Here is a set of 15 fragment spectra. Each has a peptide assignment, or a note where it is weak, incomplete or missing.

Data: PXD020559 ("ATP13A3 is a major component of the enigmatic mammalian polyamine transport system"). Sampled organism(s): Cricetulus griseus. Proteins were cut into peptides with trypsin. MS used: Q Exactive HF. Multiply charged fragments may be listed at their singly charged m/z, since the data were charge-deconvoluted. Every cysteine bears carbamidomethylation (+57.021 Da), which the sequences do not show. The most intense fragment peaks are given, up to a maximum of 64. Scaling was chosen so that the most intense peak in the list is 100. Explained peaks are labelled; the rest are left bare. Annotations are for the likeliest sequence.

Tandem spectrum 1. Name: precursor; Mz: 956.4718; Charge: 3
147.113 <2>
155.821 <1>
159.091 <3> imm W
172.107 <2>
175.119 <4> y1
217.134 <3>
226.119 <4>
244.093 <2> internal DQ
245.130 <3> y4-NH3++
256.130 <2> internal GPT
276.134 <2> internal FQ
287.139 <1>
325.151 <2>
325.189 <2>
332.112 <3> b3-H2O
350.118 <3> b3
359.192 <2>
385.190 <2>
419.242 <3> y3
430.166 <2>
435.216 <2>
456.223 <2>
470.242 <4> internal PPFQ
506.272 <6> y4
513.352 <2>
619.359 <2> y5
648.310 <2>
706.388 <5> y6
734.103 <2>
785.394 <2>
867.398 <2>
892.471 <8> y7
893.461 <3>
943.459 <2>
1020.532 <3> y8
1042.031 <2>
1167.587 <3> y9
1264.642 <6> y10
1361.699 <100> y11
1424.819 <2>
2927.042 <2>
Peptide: MSMLAASGPTW[Oxidation]DQLPPFQWSLSPFR via the M+1 peak
Confidence: 45%
Other candidates: MSM[Oxidation]LAASGPTWDQLPPFQWSLSPFR via the M+1 peak 20%; M[Oxidation]SMLAASGPTWDQLPPFQWSLSPFR via the M+1 peak 15%; MSMLAASGP[Oxidation]TWDQLPPFQWSLSPFR via the M+1 peak 5%
The site of the modification is ambiguous.

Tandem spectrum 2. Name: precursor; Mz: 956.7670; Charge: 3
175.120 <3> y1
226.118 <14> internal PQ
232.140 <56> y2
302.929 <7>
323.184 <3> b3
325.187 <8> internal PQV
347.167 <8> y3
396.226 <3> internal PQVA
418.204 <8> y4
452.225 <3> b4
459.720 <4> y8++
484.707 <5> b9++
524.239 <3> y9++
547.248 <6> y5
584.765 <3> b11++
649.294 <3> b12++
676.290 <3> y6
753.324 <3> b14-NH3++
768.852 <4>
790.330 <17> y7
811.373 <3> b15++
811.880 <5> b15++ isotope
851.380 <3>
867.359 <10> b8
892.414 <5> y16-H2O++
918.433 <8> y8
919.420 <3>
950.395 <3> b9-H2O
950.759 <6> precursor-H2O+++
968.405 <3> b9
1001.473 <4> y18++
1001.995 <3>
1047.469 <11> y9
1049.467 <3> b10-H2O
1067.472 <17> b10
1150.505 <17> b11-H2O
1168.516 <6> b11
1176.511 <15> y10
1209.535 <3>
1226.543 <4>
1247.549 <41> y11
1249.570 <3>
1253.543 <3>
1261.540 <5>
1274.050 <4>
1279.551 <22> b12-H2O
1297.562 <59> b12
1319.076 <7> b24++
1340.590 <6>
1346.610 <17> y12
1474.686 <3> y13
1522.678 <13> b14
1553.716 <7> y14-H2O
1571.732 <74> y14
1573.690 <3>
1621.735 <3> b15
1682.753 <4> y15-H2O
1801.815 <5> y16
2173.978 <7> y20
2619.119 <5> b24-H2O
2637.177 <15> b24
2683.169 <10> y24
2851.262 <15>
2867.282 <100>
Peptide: KGHEENGDTVTEPQVAEEKNEEAN[Deamidated]GR
Confidence: 99%
Other candidates: none in contention

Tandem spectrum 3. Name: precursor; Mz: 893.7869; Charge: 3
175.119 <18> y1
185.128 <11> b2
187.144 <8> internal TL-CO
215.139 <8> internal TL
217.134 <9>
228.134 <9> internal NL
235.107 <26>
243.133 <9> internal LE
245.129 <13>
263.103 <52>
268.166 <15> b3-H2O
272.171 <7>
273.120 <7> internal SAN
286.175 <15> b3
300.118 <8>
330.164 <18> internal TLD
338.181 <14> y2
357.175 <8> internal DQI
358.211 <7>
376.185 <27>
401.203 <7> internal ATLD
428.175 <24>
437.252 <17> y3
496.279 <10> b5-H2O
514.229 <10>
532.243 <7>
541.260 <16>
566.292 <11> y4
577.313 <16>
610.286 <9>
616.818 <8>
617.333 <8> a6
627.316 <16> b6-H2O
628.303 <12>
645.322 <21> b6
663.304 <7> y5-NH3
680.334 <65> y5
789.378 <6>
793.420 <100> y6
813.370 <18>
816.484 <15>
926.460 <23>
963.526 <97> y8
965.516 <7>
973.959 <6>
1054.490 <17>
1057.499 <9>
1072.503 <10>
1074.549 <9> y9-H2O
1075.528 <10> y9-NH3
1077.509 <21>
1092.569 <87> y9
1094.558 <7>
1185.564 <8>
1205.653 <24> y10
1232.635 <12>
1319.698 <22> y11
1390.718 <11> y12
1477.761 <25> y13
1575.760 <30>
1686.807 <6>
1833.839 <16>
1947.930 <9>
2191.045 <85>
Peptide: IATLDMP[Oxidation]SDQISANLEAVINEVYR via the M+1 peak
Confidence: 65%
Other candidates: IATLDM[Oxidation]PSDQISANLEAVINEVYR via the M+1 peak 35%
The site of the modification is ambiguous.

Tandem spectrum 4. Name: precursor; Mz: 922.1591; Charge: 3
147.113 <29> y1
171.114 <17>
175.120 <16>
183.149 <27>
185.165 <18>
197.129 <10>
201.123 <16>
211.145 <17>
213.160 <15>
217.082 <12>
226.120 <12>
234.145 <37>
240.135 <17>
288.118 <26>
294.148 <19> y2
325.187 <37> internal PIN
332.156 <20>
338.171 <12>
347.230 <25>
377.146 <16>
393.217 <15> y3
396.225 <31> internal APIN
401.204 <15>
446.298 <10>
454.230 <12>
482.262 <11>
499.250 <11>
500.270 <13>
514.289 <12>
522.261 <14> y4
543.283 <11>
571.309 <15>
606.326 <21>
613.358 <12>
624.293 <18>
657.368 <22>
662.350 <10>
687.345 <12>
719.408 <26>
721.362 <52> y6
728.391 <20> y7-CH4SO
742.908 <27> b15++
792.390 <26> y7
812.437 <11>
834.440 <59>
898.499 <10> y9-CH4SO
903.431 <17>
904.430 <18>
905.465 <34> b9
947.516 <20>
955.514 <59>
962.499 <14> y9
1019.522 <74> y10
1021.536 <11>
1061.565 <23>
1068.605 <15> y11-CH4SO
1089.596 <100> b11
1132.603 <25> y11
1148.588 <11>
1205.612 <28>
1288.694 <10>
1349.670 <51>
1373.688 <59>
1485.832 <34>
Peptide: KLSYVAAGDLAPINAFIGGLAAQEVM[Oxidation]K via the M+1 peak
Confidence: 60%
Other candidates: KLSYVAAGDLAPIN[Deamidated]AFIGGLAAQEVM[Oxidation]K 25%
The 1 Da shift has two readings: isotope or deamidation.

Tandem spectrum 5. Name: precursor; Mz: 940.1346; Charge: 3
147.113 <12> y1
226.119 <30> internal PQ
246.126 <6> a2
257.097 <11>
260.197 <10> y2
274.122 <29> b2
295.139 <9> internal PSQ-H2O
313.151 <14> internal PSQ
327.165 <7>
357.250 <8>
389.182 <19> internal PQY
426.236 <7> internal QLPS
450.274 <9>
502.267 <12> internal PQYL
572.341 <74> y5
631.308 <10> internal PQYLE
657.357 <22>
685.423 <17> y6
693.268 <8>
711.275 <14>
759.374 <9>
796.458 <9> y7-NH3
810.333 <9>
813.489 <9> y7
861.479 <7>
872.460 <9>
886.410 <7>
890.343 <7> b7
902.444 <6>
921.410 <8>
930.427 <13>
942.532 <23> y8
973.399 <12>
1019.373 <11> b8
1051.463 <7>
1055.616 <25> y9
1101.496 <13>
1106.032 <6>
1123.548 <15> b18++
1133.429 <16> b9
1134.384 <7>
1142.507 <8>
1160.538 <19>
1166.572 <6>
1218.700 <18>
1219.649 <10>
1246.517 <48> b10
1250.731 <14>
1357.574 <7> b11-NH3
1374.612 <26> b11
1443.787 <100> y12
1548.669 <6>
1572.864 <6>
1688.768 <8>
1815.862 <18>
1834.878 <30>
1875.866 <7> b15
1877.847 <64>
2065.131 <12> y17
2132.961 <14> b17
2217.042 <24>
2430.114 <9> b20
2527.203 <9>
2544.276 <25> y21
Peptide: LCYNSDHENLKPQYLEQLPSQLK via the M+1 peak
Confidence: 99%
Other candidates: none in contention

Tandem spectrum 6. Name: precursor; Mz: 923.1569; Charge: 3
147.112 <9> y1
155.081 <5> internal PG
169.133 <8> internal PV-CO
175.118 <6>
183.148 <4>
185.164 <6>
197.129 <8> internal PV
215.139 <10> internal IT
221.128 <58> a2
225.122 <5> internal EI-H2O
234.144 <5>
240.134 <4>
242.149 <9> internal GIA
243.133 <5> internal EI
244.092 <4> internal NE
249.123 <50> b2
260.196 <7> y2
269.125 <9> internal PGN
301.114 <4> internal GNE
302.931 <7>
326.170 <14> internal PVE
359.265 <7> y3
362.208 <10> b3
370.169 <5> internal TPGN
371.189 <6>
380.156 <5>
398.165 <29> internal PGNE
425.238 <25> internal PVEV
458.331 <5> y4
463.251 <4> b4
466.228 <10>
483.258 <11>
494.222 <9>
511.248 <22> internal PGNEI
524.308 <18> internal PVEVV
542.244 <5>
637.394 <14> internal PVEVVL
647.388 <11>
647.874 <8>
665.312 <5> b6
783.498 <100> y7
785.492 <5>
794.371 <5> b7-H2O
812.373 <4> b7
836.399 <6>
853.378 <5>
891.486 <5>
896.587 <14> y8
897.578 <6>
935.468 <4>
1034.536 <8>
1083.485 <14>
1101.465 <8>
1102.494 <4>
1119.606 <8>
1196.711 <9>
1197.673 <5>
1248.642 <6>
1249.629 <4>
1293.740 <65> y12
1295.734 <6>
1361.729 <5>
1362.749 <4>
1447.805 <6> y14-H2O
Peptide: TFITSDFM[Oxidation]TGIAATPGNEIPVEVVLK via the M+1 peak
Confidence: 90%
Other candidates: none in contention

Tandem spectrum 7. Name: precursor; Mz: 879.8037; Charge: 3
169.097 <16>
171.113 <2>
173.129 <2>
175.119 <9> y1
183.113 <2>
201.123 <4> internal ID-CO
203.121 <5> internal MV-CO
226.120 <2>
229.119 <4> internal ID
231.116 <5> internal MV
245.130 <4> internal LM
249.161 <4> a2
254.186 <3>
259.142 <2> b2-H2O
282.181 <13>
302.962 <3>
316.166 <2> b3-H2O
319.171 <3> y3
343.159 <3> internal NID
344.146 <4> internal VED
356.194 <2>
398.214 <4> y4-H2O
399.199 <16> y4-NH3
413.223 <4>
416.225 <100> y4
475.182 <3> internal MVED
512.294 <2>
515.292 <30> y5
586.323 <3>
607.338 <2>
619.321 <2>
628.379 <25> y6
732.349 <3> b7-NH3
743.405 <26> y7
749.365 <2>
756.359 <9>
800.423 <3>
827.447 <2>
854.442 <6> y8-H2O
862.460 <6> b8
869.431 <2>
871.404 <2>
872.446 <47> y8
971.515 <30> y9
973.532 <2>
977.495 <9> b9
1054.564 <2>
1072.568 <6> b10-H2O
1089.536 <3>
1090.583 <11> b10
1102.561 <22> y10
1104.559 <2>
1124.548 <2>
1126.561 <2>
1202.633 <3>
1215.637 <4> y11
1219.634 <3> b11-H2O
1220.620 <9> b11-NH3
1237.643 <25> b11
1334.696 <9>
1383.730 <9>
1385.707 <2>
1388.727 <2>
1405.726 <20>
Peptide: LYGSTLNIDLFP[Oxidation]ALMVEDLVPGSR via the M+1 peak
Confidence: 50%
Other candidates: LYGSTLNIDLFPALM[Oxidation]VEDLVPGSR via the M+1 peak 40%
The site of the modification is ambiguous.

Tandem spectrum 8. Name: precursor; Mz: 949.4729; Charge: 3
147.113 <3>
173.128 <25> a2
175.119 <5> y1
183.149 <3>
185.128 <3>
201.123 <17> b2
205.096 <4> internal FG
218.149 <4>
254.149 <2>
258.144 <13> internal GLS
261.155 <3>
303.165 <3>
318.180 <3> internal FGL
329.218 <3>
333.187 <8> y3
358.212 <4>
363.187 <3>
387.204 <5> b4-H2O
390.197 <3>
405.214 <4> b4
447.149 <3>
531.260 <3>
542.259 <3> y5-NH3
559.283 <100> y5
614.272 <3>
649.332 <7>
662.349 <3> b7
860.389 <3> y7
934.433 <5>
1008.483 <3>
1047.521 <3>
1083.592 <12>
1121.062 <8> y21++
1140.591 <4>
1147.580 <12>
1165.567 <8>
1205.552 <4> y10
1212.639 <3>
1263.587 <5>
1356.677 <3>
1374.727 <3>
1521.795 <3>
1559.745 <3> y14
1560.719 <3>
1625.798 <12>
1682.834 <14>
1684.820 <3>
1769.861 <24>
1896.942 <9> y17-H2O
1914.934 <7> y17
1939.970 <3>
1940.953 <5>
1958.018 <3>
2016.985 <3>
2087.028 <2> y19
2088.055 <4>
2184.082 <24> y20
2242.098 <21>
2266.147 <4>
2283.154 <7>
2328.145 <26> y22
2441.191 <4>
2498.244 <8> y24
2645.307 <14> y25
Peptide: TVFGLSGPATAQRPGLSPTFWDPEASR via the M+1 peak
Confidence: 90%
Other candidates: none in contention

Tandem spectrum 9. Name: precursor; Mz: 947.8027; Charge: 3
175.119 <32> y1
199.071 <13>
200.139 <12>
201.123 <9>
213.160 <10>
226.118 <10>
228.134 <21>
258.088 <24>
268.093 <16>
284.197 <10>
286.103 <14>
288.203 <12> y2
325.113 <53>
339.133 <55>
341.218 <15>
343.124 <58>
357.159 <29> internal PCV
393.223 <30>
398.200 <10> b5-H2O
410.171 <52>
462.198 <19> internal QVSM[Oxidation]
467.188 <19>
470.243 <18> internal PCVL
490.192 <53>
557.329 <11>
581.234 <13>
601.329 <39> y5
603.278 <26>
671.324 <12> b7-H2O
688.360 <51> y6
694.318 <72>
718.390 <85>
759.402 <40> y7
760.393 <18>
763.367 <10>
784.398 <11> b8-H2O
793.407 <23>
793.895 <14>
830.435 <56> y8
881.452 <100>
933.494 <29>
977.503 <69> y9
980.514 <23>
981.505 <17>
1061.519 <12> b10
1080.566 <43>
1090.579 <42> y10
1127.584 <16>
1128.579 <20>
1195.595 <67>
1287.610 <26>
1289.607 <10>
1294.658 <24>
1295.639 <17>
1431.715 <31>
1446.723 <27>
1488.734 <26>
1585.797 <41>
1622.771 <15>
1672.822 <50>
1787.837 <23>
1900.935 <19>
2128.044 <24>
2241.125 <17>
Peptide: TAGSVCLLMQVSM[Oxidation]PCVLFAASPSELR via the M+1 peak
Confidence: 75%
Other candidates: TAGSVCLLM[Oxidation]QVSMPCVLFAASPSELR via the M+1 peak 15%
The site of the modification is ambiguous.

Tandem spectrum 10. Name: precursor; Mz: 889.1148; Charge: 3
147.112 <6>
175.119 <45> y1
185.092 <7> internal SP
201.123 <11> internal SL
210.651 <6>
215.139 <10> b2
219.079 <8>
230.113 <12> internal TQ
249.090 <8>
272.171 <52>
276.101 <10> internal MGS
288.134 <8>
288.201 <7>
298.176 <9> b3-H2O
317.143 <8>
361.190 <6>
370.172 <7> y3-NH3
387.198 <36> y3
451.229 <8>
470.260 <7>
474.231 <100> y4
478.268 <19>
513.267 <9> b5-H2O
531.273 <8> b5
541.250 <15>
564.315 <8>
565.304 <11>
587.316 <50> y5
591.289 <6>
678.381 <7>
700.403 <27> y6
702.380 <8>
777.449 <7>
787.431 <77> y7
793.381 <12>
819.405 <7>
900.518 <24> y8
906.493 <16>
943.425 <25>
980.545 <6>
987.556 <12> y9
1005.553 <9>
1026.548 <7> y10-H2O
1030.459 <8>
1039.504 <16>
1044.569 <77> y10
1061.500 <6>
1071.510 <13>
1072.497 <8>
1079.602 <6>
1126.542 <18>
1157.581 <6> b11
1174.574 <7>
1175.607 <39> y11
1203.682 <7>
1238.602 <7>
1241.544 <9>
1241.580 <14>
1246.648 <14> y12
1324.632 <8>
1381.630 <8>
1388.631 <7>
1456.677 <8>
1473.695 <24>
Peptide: ITTQSPLNQSSM[Oxidation]NAMGSLSILSPDR via the M+1 peak
Confidence: 85%
Other candidates: none in contention

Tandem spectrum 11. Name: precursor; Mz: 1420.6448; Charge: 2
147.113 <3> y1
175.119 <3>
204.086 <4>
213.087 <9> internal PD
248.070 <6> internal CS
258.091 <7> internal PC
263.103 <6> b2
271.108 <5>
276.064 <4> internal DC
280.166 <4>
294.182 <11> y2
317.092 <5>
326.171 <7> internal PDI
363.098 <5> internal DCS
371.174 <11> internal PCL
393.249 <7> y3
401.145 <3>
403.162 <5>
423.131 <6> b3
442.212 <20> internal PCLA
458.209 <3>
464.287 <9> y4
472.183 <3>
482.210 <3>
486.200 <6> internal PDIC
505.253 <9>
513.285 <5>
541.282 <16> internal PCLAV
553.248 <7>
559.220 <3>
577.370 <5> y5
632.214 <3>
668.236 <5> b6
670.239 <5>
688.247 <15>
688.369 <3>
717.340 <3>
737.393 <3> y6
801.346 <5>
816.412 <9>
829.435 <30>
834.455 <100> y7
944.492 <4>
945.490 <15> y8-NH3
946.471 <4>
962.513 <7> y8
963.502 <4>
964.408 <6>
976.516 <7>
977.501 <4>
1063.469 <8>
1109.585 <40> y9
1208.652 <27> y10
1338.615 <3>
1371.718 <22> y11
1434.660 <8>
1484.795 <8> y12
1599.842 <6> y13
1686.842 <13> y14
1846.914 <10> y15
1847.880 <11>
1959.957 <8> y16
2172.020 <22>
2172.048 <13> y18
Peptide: FDCSSAPDICSDLYVFQPCLAVFK via the M+1 peak
Confidence: 99%
Other candidates: none in contention

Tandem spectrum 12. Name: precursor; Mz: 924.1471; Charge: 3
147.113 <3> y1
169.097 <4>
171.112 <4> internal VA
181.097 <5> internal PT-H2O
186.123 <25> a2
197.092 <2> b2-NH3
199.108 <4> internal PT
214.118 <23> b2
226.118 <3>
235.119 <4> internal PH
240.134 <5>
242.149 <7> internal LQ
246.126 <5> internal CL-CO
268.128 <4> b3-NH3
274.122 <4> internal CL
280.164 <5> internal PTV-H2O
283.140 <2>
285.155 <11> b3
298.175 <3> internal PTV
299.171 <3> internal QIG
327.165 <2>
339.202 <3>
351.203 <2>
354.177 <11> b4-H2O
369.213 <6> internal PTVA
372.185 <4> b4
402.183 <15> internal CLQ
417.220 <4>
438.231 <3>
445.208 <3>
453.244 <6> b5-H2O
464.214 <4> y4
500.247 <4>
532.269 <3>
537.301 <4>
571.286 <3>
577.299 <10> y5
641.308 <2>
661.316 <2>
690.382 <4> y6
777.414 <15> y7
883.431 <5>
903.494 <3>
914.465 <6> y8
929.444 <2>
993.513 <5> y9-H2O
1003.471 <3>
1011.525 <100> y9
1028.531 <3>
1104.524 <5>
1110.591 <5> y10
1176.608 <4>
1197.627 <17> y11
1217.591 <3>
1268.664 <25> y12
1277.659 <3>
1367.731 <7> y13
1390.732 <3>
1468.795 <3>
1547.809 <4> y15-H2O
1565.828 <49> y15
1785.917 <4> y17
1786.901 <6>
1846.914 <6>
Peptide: NVASVCLQIGYPTVASVPHSIIN[Ammonia-loss]GYK
Confidence: 70%
Other candidates: none in contention

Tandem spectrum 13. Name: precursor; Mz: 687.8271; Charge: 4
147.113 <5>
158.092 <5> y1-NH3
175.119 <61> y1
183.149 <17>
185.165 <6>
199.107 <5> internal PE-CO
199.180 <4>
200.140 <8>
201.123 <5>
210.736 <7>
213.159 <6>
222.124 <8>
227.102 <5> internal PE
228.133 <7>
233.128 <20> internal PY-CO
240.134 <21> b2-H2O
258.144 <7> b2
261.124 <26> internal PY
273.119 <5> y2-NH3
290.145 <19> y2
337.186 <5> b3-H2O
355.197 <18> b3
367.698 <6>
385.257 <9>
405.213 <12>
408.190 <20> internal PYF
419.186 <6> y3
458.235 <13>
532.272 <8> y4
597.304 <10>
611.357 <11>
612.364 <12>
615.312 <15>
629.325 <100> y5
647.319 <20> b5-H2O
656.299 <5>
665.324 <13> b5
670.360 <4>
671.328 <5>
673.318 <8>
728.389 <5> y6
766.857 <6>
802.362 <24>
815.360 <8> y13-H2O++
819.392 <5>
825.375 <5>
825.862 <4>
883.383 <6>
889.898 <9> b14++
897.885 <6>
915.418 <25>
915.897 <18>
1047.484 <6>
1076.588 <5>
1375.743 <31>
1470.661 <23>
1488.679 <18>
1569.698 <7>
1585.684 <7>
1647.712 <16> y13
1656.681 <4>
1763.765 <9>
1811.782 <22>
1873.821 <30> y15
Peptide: EKPYFPIPEDYTFIQNVPLEDR, carrying a calcium ion in place of two protons (+37.947 Da) at an undetermined site
Confidence: 90%
Other candidates: none in contention

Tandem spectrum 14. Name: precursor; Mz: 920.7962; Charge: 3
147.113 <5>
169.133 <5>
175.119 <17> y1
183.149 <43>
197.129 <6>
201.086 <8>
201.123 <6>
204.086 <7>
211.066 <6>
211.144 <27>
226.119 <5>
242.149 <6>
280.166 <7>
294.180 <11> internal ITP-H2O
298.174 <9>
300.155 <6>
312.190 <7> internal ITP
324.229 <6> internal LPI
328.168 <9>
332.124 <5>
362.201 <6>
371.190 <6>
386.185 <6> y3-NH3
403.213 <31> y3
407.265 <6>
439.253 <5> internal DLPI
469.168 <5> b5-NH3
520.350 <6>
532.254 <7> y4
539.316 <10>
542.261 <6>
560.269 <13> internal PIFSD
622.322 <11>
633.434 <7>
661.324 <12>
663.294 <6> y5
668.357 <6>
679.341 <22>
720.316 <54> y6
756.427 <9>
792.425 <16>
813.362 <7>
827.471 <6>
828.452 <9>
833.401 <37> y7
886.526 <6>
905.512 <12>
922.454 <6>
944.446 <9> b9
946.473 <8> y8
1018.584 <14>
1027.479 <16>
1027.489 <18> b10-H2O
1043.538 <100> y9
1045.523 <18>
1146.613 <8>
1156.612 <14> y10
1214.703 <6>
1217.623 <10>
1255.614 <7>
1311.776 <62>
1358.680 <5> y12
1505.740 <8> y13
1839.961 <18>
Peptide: NN[Deamidated]GQAPFTITPIFSDLPILGMEPMR
Confidence: 80%
Other candidates: N[Deamidated]NGQAPFTITPIFSDLPILGMEPMR 15%
The site of the modification is ambiguous.

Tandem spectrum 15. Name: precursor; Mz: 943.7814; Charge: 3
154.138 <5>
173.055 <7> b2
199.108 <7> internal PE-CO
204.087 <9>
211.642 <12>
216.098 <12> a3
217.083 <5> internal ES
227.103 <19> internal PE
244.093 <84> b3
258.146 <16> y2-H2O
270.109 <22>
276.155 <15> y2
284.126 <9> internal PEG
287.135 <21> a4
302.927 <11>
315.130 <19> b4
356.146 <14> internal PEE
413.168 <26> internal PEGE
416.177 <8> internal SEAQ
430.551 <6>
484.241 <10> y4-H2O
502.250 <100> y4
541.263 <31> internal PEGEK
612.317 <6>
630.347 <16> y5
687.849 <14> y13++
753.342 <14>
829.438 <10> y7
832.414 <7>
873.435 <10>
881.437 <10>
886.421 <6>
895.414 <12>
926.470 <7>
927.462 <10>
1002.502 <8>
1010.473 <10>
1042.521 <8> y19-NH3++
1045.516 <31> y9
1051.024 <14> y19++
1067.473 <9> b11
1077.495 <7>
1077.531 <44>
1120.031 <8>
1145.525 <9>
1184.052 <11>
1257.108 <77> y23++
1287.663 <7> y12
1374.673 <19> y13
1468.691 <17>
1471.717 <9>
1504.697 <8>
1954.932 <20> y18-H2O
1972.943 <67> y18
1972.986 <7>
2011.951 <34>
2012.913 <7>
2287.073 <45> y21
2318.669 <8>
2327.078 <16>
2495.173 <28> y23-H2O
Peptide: GDAAPEGEKPDEKESGGKSEAQKPEEK via the M+2 peak
Confidence: 99%
Other candidates: none in contention